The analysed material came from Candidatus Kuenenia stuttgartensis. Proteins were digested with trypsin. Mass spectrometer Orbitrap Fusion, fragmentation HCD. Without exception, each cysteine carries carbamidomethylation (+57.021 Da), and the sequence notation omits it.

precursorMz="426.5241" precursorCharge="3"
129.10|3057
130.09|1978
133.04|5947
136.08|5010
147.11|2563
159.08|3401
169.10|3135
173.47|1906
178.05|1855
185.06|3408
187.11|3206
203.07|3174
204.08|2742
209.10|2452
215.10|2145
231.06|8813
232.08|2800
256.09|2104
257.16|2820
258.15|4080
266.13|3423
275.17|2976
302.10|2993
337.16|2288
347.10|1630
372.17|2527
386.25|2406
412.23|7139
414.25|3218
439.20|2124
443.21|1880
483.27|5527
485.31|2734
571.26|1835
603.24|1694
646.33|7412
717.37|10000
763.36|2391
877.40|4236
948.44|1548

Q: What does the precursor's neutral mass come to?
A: 1276.550 Da, calculated as (m/z − 1.00728) × 3.

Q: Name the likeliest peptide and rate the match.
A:
- VDDACAYAHQK 99%

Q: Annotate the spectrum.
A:
| m/z | ion |
|---|---|
| 129.10 | y1-H2O |
| 130.09 | y1-NH3 |
| 133.04 | Imm-C(cam) |
| 136.08 | Imm-Y |
| 147.11 | y1 |
| 187.11 | a2 |
| 203.07 | int(DD-CO) |
| 204.08 | int(AC-CO) |
| 209.10 | int(AH) |
| 215.10 | b2 |
| 231.06 | int(DD) |
| 232.08 | int(AC) |
| 257.16 | y2-H2O |
| 258.15 | y2-NH3 |
| 266.13 | int(HQ) |
| 275.17 | y2 |
| 302.10 | int(DDA) |
| 337.16 | int(AHQ) |
| 347.10 | int(DAC) |
| 372.17 | int(YAH) |
| 412.23 | y3 |
| 439.20 | y7++ |
| 443.21 | int(AYAH) |
| 483.27 | y4 |
| 646.33 | y5 |
| 717.37 | y6 |
| 877.40 | y7 |
| 948.44 | y8 |

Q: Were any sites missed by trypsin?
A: Count: 0.

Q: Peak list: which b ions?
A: b2.

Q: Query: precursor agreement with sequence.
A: Taking 426.5242 as the calculated m/z, the error equals -0.1 ppm.

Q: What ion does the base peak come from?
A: Assignment for m/z 717.37: y6, i.e. the last 6 residues (AYAHQK), charge 1+.